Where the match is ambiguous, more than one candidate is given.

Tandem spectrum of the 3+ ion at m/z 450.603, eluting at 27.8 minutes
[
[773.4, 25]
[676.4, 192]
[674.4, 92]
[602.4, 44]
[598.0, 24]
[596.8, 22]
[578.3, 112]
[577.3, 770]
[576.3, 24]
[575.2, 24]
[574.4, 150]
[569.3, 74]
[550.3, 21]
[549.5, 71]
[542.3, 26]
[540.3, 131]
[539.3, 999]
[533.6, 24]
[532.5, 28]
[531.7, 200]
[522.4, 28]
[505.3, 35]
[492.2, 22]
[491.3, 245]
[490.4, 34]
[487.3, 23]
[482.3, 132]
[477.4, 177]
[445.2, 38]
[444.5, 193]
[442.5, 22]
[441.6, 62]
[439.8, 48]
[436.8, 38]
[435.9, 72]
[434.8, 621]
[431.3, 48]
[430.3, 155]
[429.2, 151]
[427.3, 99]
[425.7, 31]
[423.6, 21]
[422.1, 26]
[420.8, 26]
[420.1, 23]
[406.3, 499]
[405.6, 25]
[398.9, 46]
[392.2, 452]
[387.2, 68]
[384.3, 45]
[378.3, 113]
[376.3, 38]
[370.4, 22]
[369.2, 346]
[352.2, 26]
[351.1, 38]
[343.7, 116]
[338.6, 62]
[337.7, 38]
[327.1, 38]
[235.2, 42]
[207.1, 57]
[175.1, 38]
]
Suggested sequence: (+229.16)-TVFPHGLPPR
ID confidence: 0.99
Mods: a TMT 6/10/11-plex tag on the N-terminus
Monoisotopic mass: 1348.7818 Da
Share of listed intensity explained: 60%
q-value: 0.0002
Protein: Small ribosomal subunit protein mS29 (Dap3, Q9ER88)
Position in protein: 70-79
Precursor neutral mass: 1348.787 Da
Order not fixed by the main ion series: T1-V2
Peak labels:
[
[773.4, 25] [y7+]
[676.4, 192] [y6+]
[674.4, 92] [b4+]
[602.4, 44] [?]
[598.0, 24] [?]
[596.8, 22] [?]
[578.3, 112] [b3+ isotope]
[577.3, 770] [b3+]
[576.3, 24] [?]
[575.2, 24] [?]
[574.4, 150] [?]
[569.3, 74] [?]
[550.3, 21] [?]
[549.5, 71] [?]
[542.3, 26] [?]
[540.3, 131] [y5+ isotope]
[539.3, 999] [y5+]
[533.6, 24] [?]
[532.5, 28] [?]
[531.7, 200] [?]
[522.4, 28] [?]
[505.3, 35] [?]
[492.2, 22] [?]
[491.3, 245] [b7++]
[490.4, 34] [?]
[487.3, 23] [?]
[482.3, 132] [y4+]
[477.4, 177] [?]
[445.2, 38] [?]
[444.5, 193] [?]
[442.5, 22] [?]
[441.6, 62] [?]
[439.8, 48] [?]
[436.8, 38] [?]
[435.9, 72] [?]
[434.8, 621] [b6++]
[431.3, 48] [b2+ isotope]
[430.3, 155] [b2+]
[429.2, 151] [?]
[427.3, 99] [?]
[425.7, 31] [?]
[423.6, 21] [?]
[422.1, 26] [?]
[420.8, 26] [?]
[420.1, 23] [?]
[406.3, 499] [b5++]
[405.6, 25] [?]
[398.9, 46] [?]
[392.2, 452] [?]
[387.2, 68] [y7++]
[384.3, 45] [?]
[378.3, 113] [?]
[376.3, 38] [?]
[370.4, 22] [y3+ isotope]
[369.2, 346] [y3+]
[352.2, 26] [?]
[351.1, 38] [?]
[343.7, 116] [?]
[338.6, 62] [?]
[337.7, 38] [?]
[327.1, 38] [?]
[235.2, 42] [?]
[207.1, 57] [?]
[175.1, 38] [y1+]
]

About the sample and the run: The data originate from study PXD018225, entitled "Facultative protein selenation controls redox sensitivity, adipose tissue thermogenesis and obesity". Origin (species): Mus musculus. Digestion: trypsin. For these measurements the instrument was LTQ Orbitrap Velos and fragmentation was done by CID. Fragment masses are of low resolution, good to about 0.5 m/z.